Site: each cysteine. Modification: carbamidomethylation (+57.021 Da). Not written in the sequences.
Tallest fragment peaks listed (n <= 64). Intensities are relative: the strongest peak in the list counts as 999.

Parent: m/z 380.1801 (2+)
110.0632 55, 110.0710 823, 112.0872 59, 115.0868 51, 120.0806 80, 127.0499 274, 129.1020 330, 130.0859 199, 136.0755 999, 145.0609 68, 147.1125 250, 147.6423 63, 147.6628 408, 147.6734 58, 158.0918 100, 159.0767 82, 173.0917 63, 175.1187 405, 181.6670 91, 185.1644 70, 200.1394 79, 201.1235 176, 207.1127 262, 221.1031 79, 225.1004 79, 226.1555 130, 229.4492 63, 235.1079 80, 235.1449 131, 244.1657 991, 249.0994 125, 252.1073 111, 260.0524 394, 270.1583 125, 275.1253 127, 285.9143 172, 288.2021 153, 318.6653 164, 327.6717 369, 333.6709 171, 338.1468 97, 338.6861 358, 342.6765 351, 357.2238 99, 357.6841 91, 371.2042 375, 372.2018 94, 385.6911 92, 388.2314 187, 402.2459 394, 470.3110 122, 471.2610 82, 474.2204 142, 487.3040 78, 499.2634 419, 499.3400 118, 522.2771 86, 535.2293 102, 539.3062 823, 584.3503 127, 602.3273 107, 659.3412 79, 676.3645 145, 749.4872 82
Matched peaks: {"y1-H2O": 129.1020, "y1-NH3": 130.0859, "a2": 145.0609, "y1": 147.1125, "y2-H2O": 226.1555, "y2": 244.1657, "y4": 474.2204}
Likeliest peptide: GDIDDPK
Confidence: 90%
Modified residues: none | Theoretical neutral mass: 758.3446 Da | Mass error: +1.3 ppm | Explained intensity: 16% | Cleavages seen: 3 of 6 | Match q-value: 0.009 | Organism: Mycobacterium tuberculosis | Neutral mass: 758.346 Da | Order not shown by the fragments: G1-I3

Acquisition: Taxon: Mycobacterium tuberculosis H37Rv. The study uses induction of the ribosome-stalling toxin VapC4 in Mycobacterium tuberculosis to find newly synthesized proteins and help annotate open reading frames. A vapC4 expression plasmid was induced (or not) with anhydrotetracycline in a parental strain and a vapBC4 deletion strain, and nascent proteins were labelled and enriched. The peptides result from digestion with trypsin. Acquired on Orbitrap Eclipse.